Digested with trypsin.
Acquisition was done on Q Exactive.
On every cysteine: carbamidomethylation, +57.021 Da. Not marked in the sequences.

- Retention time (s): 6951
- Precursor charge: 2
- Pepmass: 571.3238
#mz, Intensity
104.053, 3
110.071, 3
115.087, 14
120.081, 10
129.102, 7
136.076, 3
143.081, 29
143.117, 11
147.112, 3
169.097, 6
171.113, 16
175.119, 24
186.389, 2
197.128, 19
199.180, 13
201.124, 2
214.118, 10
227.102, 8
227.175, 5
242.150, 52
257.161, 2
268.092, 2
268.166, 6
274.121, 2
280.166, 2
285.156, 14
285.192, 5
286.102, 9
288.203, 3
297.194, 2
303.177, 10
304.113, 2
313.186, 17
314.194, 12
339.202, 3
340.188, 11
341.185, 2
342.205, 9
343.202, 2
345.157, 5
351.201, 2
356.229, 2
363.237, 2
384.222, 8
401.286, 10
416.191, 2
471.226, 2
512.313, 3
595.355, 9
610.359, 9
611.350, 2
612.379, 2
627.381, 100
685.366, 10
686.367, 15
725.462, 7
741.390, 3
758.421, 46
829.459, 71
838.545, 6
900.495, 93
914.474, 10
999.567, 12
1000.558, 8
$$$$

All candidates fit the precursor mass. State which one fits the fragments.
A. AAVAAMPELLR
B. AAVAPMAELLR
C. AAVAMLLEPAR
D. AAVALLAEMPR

Choice A, AAVAAMPELLR.

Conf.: very high, 99%
Annotation: 104.05 imm. M, 115.09 a2, 143.08 b2, 143.12 internal-AV-28, 171.11 internal-AV, 175.12 y1, 199.18 internal-LL-28, 227.10 internal-PE, 227.18 internal-LL, 242.15 b3, 274.12 internal-AAM, 285.19 a4, 288.20 y2, 313.19 b4, 314.19 y5^2, 340.19 internal-PEL, 356.23 a5, 384.22 b5, 401.29 y3, 471.23 internal-MPEL, 512.31 y4-18, 610.36 y5-17, 627.38 y5, 741.39 y6-17, 758.42 y6, 829.46 y7, 900.50 y8, 999.57 y9